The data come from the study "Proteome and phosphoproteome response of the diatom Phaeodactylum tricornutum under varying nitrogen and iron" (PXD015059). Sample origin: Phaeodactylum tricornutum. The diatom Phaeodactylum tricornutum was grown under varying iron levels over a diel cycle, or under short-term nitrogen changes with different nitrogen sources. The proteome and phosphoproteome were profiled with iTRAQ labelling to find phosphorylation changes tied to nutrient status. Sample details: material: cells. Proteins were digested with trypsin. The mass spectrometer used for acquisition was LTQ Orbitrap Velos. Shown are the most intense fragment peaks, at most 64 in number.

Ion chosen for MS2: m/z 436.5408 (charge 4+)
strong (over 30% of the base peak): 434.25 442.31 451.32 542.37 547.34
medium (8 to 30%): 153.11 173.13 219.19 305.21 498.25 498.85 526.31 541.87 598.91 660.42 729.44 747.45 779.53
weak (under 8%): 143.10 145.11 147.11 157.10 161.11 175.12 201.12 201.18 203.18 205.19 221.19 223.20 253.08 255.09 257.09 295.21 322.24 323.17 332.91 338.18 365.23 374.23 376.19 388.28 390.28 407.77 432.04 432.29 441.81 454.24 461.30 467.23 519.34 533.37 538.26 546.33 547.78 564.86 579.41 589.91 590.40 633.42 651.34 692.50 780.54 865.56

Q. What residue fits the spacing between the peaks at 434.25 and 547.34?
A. Observed 113.09, residue mass 113.08, matched to leucine or isoleucine (L/I).

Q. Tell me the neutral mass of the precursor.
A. In daltons, 1742.134, from (m/z − 1.00728) × 4.

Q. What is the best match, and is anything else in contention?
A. (itraq8)-ELLSIK(itraq8)K(itraq8)
Est. probability: 99%

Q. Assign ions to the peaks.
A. 173.13 internal LS-28 | 201.12 internal LS | 295.21 y2^3 | 305.21 intact tag | 332.91 y3^3 | 432.04 prec-18^4 | 432.29 prec-18^4 iso1 | 434.25 b1 | 442.31 y2^2 | 451.32 y1 | 498.85 y3^2 | 519.34 a2 | 533.37 y4-18^2 | 542.37 y4^2 | 547.34 b2 | 589.91 y5-18^2 | 590.40 y5-17^2 | 598.91 y5^2 | 633.42 internal SIK(itraq8) | 660.42 b3 | 729.44 b4-18 | 747.45 b4